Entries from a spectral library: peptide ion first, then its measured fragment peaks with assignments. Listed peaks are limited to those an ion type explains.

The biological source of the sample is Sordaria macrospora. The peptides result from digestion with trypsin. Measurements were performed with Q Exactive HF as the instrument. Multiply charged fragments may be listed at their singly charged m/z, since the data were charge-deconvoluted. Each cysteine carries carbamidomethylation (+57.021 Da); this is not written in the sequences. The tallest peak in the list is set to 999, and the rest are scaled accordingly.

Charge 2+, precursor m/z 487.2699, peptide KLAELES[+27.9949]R
84.045 12 imm E-H2O
84.081 999 imm K-NH3
86.097 258 imm L/I
101.108 144 a1
112.087 32 imm R-NH3
158.093 35 y1-NH3
175.119 113 y1
214.192 40 a2
224.176 70 b2-H2O
225.160 53 b2-NH3
242.187 65 b2
290.146 186 y2
295.213 13 b3-H2O
313.223 25 b3
314.171 35 int(LAE)
419.186 34 y3
478.264 15 parent-H2O 2+
532.274 169 y4
661.314 139 y5
732.354 814 y6
845.439 457 y7
973.534 362 parent
Certainty: strong, 90%

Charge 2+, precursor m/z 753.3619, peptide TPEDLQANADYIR
136.076 260 imm Y
171.113 344 a2
175.119 280 y1
181.097 52 b2-H2O
199.108 446 b2
227.103 201 int(PE)
245.077 68 int(ED)
288.204 63 y2
310.141 87 b3-H2O
328.151 153 b3
342.130 507 int(PED)
357.175 58 int(DLQ)
425.165 76 b4-H2O
443.178 507 b4
451.268 400 y3
455.215 134 int(PEDL)
528.268 138 a5
532.276 61 y9 2+
538.251 137 b5-H2O
556.263 138 b5
566.296 125 y4
583.274 92 int(PEDLQ)
684.319 94 b6
751.375 442 y6
822.412 999 y7
932.458 52 y8-H2O
933.448 165 y8-NH3
950.470 817 y8
1063.556 417 y9
1178.582 515 y10
1307.626 398 y11
1404.679 414 y12
Certainty: very strong, 99%